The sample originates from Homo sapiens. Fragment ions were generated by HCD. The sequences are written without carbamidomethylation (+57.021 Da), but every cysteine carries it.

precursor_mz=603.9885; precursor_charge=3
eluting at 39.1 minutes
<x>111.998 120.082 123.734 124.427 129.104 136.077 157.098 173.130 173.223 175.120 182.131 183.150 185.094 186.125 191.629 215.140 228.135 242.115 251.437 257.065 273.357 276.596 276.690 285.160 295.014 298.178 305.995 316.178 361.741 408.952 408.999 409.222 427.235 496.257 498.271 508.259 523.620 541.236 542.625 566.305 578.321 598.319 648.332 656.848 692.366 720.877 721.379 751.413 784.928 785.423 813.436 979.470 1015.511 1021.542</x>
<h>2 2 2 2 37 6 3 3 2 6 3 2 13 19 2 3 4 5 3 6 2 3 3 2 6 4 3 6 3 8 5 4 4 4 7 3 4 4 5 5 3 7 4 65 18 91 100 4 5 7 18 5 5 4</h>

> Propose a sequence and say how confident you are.
(ac)-AAGKGAPLSPSAENRWR
How sure: 0.99

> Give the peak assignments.
* 175.120 = y1 +R
* 316.178 = y4++ +NRW
* 1015.511 = y8
* 508.259 = y8++
* 656.848 = y11++ +PLS
* 692.366 = y12++ +A
* 720.877 = y13++ +G
* 784.928 = y14++ +K
* 523.620 = y14+++
* 813.436 = y15++ +G
* 542.625 = y15+++
* 566.305 = y16+++ +A
* 185.094 = b2 +(ac)-AA
* 242.115 = b3 +G
* 427.235 = b5 +KG
* 498.271 = b6 +A
* 648.332 = y11-NH3++
* 409.222 = b5-H2O
* 157.098 = a2
* 598.319 = p-NH3+++
* 186.125 = internal GK
* 298.178 = internal PLS
* 721.379 = y13++ 13C
* 785.423 = y14++ 13C